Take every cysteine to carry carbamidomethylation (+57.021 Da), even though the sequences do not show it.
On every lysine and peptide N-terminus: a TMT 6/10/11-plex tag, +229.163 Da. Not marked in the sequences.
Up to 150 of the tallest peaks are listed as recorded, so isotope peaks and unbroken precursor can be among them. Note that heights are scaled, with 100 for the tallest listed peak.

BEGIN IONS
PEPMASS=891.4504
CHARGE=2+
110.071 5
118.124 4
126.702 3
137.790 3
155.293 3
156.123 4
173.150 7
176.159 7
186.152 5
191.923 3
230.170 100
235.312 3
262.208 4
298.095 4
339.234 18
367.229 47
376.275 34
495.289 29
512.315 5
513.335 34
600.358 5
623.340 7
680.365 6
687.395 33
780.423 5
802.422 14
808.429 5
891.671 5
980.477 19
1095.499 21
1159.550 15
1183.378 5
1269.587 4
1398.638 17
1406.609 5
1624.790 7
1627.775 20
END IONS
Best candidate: HQQGQGDDSSHK (0.99)
PTMs: only the fixed ones
Error: +0.2 ppm
Backbone bonds with an ion: 10 of 11
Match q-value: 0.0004
Protein: Dual specificity tyrosine-phosphorylation-regulated kinase 1A (DYRK1A, Q13627)
Protein's organism: Homo sapiens
Precursor neutral mass: 1780.886 Da
Order not shown by the fragments: G6-D7
Labelled peaks:
mz,ion
376.275,y1
513.335,y2
600.358,y3
687.395,y4
802.422,y5
1159.550,y9
367.229,b1
495.289,b2
623.340,b3
680.365,b4
808.429,b5
980.477,b7
1095.499,b8
1269.587,b10
1406.609,b11
1398.638,y11-NH3
339.234,a1
110.071,Imm-H
230.170,cleaved tag

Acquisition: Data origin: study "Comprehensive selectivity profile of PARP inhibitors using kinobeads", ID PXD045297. Sampled organism(s): Homo sapiens. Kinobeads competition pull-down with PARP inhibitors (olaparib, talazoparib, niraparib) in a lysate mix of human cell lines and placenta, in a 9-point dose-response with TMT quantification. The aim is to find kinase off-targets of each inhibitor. Experimental condition: material: lysate mix of HEK293, K-562, HepG2 cells and placenta; method: kinobeads pull-down, TMT labelled. The sample was digested using trypsin.